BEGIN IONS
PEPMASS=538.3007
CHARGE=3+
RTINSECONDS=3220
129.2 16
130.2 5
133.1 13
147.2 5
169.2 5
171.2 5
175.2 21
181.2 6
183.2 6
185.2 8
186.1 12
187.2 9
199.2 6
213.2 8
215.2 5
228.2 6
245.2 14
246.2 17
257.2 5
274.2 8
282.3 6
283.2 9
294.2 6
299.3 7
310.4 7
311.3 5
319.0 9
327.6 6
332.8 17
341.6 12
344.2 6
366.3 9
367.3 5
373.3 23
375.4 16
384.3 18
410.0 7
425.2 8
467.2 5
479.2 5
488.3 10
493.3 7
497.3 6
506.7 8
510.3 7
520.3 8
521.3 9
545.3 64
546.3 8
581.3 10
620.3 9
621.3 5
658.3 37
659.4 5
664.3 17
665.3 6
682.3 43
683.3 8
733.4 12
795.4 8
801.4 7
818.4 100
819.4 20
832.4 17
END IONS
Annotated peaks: 175.2 y(1), 274.2 y(2), 373.3 y(3), 488.3 y(4), 545.3 y(5), 658.3 y(6), 818.4 y(7), 171.2 b(2), 299.3 b(3), 467.2 b(5), 581.3 b(6), 682.3 b(7), 341.6 b(7)^2, 795.4 b(8), 801.4 y(7)-NH3, 664.3 b(7)-H2O, 332.8 b(7)-H2O^2, 546.3 y(5) iso1, 659.4 y(6) iso1, 683.3 b(7) iso1, 819.4 y(7) iso1
Top candidate: LGKPANTIC(+57.02)IGDVVR, firm, 99%
Modifications: carbamidomethylation on C9
Molecular formula: C69H121N21O21S
Calculated monoisotopic mass: 1611.8767 Da
Precursor error: +2.2 ppm
Residues the ladder does not order: L1-G2, P4-A5

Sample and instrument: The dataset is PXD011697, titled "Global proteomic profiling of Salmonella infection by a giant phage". Source organism: Salmonella phage SPN3US. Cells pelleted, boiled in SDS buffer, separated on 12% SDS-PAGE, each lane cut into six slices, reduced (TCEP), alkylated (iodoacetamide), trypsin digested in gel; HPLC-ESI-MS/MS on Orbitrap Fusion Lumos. Experimental condition: material: cells; medium: M9CA medium with glucose. Enzymatic digestion was performed using trypsin. Mass spectrometer used: Orbitrap Fusion Lumos. Fragments were measured at unit resolution, so match them within 0.5 m/z.